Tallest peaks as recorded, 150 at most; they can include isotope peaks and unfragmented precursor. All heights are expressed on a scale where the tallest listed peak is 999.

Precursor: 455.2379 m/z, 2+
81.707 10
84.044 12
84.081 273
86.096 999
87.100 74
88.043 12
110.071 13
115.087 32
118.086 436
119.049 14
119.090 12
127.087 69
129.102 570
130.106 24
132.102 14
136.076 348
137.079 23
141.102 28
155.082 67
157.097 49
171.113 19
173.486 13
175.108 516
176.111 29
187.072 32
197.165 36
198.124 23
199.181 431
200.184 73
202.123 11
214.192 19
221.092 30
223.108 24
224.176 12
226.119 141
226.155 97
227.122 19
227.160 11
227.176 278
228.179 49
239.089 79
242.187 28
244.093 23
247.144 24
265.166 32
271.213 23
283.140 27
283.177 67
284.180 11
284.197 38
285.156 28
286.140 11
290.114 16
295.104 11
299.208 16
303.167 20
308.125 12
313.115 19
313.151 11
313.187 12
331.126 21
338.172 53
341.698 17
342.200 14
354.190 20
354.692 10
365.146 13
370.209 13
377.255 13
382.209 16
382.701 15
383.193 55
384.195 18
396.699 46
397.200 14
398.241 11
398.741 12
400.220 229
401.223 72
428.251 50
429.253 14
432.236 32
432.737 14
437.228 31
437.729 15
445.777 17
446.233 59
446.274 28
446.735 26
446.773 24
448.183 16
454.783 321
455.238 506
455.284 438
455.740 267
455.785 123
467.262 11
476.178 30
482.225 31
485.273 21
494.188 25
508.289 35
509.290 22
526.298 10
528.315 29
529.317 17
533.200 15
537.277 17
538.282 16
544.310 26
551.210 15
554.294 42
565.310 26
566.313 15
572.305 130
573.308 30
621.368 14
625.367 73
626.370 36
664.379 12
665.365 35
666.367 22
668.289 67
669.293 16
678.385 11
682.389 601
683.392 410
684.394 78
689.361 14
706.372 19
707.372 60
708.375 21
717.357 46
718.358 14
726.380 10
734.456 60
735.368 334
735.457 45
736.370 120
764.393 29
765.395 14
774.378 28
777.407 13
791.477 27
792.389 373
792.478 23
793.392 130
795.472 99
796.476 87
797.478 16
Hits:
* KIGEGSYGV - 99%
Theoretical neutral mass: 908.4603 Da
Intensity explained: 48%
Backbone bonds with an ion: 7 of 8
Protein: Cyclin-dependent kinase-like 1 (CDKL1, Q00532)
Position in protein: 9-17
Measured neutral mass: 908.461 Da
Peak assignments: y1+ at 118.086, y2+ at 175.108, y3+ at 338.172, y5+ at 482.225, y7+ at 668.289, b2+ at 242.187, b3+ at 299.208, b4+ at 428.251, b5+ at 485.273, b6+ at 572.305, b7+ at 735.368, b8+ at 792.389, b8++ at 396.699, y2-H2O+ at 157.097, b2-H2O+ at 224.176, b5-H2O+ at 467.262, b6-H2O+ at 554.294, b7-H2O+ at 717.357, b8-H2O+ at 774.378, a2+ at 214.192, a3+ at 271.213, a6+ at 544.310, a7+ at 707.372, a8+ at 764.393, parent-H2O++ at 446.233, parent++ at 455.238, int IG at 171.113, int GE at 187.072, int YG at 221.092, int GEG at 244.093, int GSY-H2O at 290.114, int GSY at 308.125, int GEGS at 331.126, int GSYG at 365.146, imm E-H2O at 84.044, imm K-NH3 at 84.081, imm L/I at 86.096, imm Y at 136.076, imm L/I isotope at 87.100, y1+ isotope at 119.090, imm Y isotope at 137.079, y2+ isotope at 176.111, b8++ isotope at 397.200, b4+ isotope at 429.253, parent-H2O++ isotope at 446.735, parent++ isotope at 455.740, b6+ isotope at 573.308, y7+ isotope at 669.293, a7+ isotope at 708.375, b7-H2O+ isotope at 718.358, b7+ isotope at 736.370, a8+ isotope at 765.395, b8+ isotope at 793.392
Another precursor seems to contribute: ILGPKPQGV, 2+, precursor 454.78. Ions: b2+ at 227.176, b3+ at 284.197, y3+ at 303.167, y4+ at 400.220, y5+ at 528.315, y6+ at 625.367, y7+ at 682.389, b7+ at 734.456, b8+ at 791.477, y8+ at 795.472

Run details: The sample analysed here came from Homo sapiens. Sample conditions: run type: fraction series; strain: SK-N-MC expressing HLA-A*02:01; material: cells; health: Ewing sarcoma; treatment: interferon gamma; dose: 100 IU/mL; time: 24 h; extract: HLA class I peptides (bb7.2 immunoprecipitation); fraction: 3. There was no protease digestion in this experiment. Fragmentation: HCD; instrument: Orbitrap Fusion.